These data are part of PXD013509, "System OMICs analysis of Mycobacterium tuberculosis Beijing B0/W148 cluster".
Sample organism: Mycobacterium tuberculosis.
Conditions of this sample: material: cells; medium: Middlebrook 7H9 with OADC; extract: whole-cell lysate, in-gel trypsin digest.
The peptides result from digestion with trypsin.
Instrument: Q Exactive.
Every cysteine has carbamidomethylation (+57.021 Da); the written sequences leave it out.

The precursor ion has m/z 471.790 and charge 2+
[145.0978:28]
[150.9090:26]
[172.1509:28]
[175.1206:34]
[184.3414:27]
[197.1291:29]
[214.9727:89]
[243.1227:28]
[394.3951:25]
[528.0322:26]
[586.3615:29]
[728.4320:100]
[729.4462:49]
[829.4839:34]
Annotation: 175.1206 y1 +R, 586.3615 y5, 728.4320 y7 +AA, 829.4839 y8 +T, 197.1291 b2-H2O
Likeliest peptide: LTAALQGLR
Assignment confidence: confident, 99%
Other contenders: none
PTMs: none; Share of listed intensity explained: 41%; Protein: Signal recognition particle protein (ffh, P9WGD7); Protein's organism: Mycobacterium tuberculosis; Residues whose order the peaks leave open: L5-L8